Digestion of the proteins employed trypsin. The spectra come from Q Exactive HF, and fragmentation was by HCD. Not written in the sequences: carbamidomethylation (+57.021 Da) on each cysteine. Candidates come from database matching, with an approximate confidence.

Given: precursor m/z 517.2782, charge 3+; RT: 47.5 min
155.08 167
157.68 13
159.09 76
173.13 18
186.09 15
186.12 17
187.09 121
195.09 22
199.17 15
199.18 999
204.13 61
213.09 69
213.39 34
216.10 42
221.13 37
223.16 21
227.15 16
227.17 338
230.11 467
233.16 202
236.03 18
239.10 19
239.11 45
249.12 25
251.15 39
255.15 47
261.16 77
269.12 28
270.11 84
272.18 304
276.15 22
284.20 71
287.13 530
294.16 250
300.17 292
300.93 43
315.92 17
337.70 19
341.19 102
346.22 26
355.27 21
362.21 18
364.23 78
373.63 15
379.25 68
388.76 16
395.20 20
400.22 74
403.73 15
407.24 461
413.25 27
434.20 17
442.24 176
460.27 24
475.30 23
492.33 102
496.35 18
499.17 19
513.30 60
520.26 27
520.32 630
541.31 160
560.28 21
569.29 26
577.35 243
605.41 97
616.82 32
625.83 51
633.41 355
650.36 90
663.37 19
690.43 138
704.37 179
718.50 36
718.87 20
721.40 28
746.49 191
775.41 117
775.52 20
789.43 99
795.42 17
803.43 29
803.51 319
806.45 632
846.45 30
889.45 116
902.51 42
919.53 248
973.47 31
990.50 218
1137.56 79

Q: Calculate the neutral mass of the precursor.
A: 1548.813 Da, the result of (m/z minus 1.00728) times 3.

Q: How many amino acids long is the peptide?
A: 13 residues long.

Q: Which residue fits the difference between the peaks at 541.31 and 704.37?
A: Gap 163.06: tyrosine (Y), residue mass 163.06.

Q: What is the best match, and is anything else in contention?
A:
- LWLFTNAYVTHGK | 99%

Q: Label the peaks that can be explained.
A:
m/z 159.09: immonium W
m/z 186.12: y2-H2O
m/z 204.13: y2
m/z 269.12: internal-TNA-H2O
m/z 272.18: a2
m/z 287.13: internal-TNA
m/z 300.17: b2
m/z 341.19: y3
m/z 362.21: internal-LFT
m/z 395.20: internal-VTHG
m/z 413.25: b3
m/z 434.20: internal-FTNA
m/z 442.24: y4
m/z 541.31: y5
m/z 560.28: y10-H2O++
m/z 569.29: y10++
m/z 616.82: y11-H2O++
m/z 625.83: y11++
m/z 704.37: y6
m/z 718.87: y12++
m/z 775.41: b6
m/z 846.45: b7
m/z 889.45: y8
m/z 973.47: y9-NH3
m/z 990.50: y9
m/z 1137.56: y10

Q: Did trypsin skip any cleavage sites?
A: No missed sites.

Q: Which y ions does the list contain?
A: y2, y3, y4, y5, y6, y8, y9, y10, y11 and y12.